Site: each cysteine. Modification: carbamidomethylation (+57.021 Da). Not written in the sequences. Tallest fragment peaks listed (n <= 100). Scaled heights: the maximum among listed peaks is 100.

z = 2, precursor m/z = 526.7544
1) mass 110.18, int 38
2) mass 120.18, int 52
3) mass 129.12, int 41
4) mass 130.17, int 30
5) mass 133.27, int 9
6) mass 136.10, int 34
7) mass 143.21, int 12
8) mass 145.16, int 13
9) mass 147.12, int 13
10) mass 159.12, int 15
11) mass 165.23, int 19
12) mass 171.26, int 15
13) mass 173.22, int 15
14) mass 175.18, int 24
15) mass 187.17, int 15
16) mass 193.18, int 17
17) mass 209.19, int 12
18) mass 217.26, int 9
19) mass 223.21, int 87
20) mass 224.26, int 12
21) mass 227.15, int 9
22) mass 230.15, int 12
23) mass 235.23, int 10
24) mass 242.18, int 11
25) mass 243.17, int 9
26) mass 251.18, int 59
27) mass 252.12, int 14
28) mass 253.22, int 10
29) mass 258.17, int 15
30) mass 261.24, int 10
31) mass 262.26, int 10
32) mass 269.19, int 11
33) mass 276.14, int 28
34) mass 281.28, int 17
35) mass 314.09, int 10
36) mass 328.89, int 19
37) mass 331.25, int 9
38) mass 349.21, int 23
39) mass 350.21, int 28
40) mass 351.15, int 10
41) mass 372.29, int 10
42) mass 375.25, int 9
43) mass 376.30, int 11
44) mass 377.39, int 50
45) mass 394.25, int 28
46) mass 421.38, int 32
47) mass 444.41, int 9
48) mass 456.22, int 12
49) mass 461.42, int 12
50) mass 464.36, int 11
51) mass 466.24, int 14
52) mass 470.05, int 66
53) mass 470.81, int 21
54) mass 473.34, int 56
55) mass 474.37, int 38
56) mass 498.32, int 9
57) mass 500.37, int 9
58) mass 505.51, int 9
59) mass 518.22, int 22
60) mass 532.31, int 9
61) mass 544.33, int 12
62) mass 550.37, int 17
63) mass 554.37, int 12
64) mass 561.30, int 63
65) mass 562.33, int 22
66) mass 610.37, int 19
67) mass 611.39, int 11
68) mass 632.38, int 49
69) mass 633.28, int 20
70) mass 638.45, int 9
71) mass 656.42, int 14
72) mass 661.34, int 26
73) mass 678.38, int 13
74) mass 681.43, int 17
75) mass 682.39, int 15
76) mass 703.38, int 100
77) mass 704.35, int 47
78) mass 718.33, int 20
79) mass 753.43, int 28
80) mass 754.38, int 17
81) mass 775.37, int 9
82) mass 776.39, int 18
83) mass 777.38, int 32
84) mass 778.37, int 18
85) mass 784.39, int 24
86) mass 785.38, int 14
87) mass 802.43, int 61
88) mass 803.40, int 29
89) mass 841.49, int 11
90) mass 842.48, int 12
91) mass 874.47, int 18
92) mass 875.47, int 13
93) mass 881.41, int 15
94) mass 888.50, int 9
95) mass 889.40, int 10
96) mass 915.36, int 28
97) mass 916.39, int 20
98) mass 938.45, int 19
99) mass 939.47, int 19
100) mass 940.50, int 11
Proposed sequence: SYVAAPDSSR
Certainty: 0.99
Not ruled out: none found
Modifications: none | Chemical formula: C44H69N13O17 | Monoisotopic mass: 1051.4934 Da | Backbone bonds with an ion: 6 of 9 | Protein: Beta-ureidopropionase (UPB1, Q9UBR1) | Species: Homo sapiens | Neutral mass: 1051.494 Da
Peaks accounted for:
136.10 immonium Y
175.18 y1
223.21 a2
251.18 b2
281.28 y5(2+)
331.25 y3-18
349.21 y3
350.21 b3
421.38 b4
561.30 y5
562.33 y5+i
632.38 y6
633.28 y6+i
703.38 y7
784.39 y8-18
802.43 y8
803.40 y8+i

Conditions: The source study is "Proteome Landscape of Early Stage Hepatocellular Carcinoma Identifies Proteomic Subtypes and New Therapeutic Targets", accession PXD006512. The sample material stems from Homo sapiens. The peptides come from proteins digested with trypsin. MS/MS on Orbitrap Fusion, fragmentation by HCD. MS2 resolution: low (0.5 m/z tolerance).